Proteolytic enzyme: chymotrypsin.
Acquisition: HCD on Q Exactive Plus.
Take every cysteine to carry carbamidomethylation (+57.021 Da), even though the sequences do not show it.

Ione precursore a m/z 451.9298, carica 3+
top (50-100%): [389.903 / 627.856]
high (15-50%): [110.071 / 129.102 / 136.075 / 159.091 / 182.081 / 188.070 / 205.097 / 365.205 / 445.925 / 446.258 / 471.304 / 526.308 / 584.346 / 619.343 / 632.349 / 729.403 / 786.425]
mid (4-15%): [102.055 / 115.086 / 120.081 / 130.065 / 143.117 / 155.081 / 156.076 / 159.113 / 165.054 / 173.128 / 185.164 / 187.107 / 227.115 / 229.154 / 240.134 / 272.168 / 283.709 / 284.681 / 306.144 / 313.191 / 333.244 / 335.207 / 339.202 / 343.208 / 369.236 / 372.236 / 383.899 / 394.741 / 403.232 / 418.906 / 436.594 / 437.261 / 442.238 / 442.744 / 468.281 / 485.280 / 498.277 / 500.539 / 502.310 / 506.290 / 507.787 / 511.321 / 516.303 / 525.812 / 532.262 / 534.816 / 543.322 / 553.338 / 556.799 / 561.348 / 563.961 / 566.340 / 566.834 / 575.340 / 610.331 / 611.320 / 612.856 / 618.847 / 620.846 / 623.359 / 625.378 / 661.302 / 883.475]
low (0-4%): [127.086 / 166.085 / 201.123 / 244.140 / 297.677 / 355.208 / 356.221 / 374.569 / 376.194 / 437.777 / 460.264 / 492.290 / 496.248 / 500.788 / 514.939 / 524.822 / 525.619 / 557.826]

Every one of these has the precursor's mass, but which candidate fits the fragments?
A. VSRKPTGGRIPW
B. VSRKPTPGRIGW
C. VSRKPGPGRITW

C. Count of matched b and y ions: 13 for A, 13 for B and 19 for C.

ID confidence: 0.99
Peak annotations:
ion	m/z
internal-PG-CO	127.086
internal-PG	155.081
imm. W	159.091
a2	159.113
b2	187.107
y1	205.097
internal-SR	244.140
b5++	284.681
y2	306.144
b6++	313.191
b3	343.208
y6++	365.205
internal-SRK	372.236
y11+++	418.906
y8++	442.238
p-H2O+++	445.925
p-NH3+++	446.258
b9++	468.281
b4	471.304
y9++	506.290
b10-NH3++	516.303
b10++	524.822
b11-H2O++	566.340
b11-NH3++	566.834
y10++	584.346
y11-H2O++	618.847
y11-NH3++	619.343
b6	625.378
y11++	627.856
y5	632.349
y6	729.403
y7	786.425
y8	883.475